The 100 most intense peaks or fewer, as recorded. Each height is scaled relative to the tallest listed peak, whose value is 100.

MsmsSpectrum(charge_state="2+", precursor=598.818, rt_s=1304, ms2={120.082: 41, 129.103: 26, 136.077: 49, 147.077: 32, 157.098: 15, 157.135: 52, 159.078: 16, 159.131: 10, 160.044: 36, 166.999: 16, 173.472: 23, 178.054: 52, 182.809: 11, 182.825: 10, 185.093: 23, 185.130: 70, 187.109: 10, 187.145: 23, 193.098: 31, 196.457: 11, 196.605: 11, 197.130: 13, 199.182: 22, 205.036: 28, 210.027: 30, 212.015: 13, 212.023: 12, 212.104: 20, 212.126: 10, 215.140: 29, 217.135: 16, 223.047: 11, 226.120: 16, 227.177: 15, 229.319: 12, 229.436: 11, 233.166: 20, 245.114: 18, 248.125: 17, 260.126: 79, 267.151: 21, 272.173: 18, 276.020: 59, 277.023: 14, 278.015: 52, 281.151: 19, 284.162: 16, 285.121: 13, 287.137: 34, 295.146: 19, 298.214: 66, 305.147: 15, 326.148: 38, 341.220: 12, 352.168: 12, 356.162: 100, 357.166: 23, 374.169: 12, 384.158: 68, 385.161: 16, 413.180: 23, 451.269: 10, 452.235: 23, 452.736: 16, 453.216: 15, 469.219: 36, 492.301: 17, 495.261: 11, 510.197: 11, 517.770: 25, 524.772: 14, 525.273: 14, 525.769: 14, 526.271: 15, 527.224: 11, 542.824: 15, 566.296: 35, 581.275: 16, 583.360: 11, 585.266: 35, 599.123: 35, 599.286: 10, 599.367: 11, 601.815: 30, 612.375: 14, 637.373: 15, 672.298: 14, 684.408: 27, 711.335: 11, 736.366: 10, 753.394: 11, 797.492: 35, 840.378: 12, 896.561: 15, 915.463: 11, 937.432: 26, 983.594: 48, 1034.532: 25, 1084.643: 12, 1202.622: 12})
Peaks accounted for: a2+ at 157.135 | b2+ at 185.130 | y3+ at 260.126 | b3+ at 298.214 | y4-H2O+ at 356.162 | y4-H2O+ isotope at 357.166 | y4+ at 374.169 | y6+ at 585.266 | b6+ at 612.375 | y7+ at 672.298
Match: AIIINSPNNPSG
Estimated confidence: 0.99
PTMs: none
Molecular formula: C51H85N15O18
Monoisotopic mass: 1195.6197 Da
Cleavages seen: 6 of 11
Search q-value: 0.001
Source protein: Aminotransferase (aspAT, Q1PV12)
Protein positions: 169-180
Species: Kuenenia stuttgartiensis
Specificity: one end was not made by the enzyme

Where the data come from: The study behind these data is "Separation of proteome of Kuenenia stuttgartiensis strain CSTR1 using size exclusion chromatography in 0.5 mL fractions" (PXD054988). The sample was obtained from Candidatus Kuenenia stuttgartensis. Experimental condition: run type: fraction series; strain: CSTR1; material: cell extract; extract: size exclusion fraction F17 (0.5 mL); fraction: F17. The protein sample was treated with trypsin for digestion. The instrument in this experiment was Orbitrap Fusion; ions were fragmented by HCD.